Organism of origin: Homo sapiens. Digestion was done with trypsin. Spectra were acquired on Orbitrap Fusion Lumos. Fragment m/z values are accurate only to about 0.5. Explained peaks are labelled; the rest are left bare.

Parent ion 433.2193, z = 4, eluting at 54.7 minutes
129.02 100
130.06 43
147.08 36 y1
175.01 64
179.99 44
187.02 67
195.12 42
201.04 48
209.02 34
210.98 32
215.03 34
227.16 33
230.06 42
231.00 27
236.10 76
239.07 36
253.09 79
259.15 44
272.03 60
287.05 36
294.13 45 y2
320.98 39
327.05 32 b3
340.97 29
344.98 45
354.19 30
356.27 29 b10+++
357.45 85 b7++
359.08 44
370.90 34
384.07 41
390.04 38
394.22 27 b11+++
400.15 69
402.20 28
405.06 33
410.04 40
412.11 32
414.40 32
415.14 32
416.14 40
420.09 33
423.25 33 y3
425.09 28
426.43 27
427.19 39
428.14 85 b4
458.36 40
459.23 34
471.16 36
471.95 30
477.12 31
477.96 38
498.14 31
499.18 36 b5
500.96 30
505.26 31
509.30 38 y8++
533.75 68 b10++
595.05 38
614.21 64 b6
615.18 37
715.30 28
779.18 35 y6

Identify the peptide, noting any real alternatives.
LRGTADVTHDLQEM[+15.9949]K, probability 99%

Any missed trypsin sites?
1; cleavage was missed after R2.

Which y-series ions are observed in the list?
y1, y2, y3, y6 and y8.